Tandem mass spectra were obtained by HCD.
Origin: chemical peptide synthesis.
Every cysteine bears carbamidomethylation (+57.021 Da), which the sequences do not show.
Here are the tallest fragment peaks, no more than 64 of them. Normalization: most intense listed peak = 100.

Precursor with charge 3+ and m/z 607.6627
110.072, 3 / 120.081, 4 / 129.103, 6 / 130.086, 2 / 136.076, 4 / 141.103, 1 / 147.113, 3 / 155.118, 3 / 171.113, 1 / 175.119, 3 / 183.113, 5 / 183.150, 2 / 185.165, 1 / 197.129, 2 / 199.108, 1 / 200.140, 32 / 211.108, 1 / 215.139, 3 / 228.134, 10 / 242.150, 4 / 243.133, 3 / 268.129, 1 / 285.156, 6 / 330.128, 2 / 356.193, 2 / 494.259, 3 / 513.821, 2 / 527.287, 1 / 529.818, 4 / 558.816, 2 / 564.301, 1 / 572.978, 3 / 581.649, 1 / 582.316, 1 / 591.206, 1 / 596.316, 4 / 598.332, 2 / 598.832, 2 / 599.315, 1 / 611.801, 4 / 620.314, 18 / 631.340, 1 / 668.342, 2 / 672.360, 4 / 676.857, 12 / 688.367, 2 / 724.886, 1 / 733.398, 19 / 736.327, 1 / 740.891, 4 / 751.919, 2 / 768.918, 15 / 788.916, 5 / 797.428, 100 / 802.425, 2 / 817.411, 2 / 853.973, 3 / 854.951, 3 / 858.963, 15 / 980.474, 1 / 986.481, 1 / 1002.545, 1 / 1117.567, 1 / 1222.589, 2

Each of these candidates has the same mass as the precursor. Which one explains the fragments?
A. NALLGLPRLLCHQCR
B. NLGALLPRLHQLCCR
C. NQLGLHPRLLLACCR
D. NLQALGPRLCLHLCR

Best fit: B

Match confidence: very high
Peaks accounted for: [(110.072, "Imm-H"), (171.113, "internal-LG"), (175.119, "y1"), (200.140, "a2"), (211.108, "b2-NH3"), (228.134, "b2"), (242.150, "internal-QL"), (268.129, "b3-NH3"), (285.156, "b3"), (356.193, "b4"), (611.801, "y9-NH3 2+"), (620.314, "y9 2+"), (668.342, "y10-NH3 2+"), (676.857, "y10 2+"), (724.886, "y11-NH3 2+"), (733.398, "y11 2+"), (736.327, "y5"), (768.918, "y12 2+"), (788.916, "y13-NH3 2+"), (797.428, "y13 2+"), (853.973, "y14 2+"), (1222.589, "y9-NH3")]